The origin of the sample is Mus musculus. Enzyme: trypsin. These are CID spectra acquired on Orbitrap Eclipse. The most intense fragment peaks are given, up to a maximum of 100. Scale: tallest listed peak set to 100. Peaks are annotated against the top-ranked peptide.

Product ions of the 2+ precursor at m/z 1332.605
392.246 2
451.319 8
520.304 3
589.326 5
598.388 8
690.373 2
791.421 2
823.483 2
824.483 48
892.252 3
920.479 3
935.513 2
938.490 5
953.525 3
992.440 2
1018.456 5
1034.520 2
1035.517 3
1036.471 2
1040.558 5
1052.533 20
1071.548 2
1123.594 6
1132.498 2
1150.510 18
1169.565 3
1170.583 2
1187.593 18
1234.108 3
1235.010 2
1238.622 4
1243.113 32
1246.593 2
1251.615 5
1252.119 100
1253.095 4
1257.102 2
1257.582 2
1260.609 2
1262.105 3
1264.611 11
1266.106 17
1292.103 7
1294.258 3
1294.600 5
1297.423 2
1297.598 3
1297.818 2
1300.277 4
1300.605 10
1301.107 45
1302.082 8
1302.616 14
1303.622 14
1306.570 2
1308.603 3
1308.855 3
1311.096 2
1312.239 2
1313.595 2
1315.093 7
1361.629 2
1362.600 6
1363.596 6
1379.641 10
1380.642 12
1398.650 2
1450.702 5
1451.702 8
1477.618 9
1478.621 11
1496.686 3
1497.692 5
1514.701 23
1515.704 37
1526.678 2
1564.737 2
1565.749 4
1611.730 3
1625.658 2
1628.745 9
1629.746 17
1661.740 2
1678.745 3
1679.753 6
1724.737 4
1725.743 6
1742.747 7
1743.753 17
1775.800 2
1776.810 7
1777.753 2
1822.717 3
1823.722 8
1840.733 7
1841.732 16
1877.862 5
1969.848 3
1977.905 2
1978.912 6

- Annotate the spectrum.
  451.319  y1 +K[TMTpro]
598.388  y2 +F
824.483  y4 +PE
953.525  y5 +E
1040.558  y6 +S
1187.593  y7 +M[Oxidation]
1302.616  y8 +D
1514.701  y10 +PD
1628.745  y11 +N
1775.800  y12 +F
1977.905  y14 +TT
392.246  b1 +[TMTpro]-S
520.304  b2 +Q
1036.471  b6
1150.510  b7 +N
1362.600  b9 +PD
1477.618  b10 +D
1840.733  b13 +M[Oxidation]SE
935.513  y5-H2O
1123.594  y7-CH4SO
1238.622  y8-CH4SO
1450.702  y10-CH4SO
1496.686  y10-H2O
1564.737  y11-CH4SO
589.326  b3-H3PO4
690.373  b4-H3PO4
791.421  b5-H3PO4
938.490  b6-H3PO4
1018.456  b6-H2O
1052.533  b7-H3PO4
1132.498  b7-H2O
1264.611  b9-H3PO4
1379.641  b10-H3PO4
1526.678  b11-H3PO4
1742.747  b13-H3PO4
1822.717  b13-H2O
1300.605  prec-CH4SO²⁺
1303.622  y8+i
1363.596  b9+i
1380.642  b10-H3PO4+i
1451.702  y10-CH4SO+i
1478.621  b10+i
1497.692  y10-H2O+i
1515.704  y10+i
1629.746  y11+i
1841.732  b13+i

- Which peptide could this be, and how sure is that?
  [TMTpro]-SQS[Phospho]TTFNPDDM[Oxidation]SEPEFK[TMTpro] - 95%

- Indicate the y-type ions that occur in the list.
  y1, y2, y4, y5, y6, y7, y8, y10, y11, y12 and y14.

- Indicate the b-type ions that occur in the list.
  b1, b2, b6, b7, b9, b10 and b13.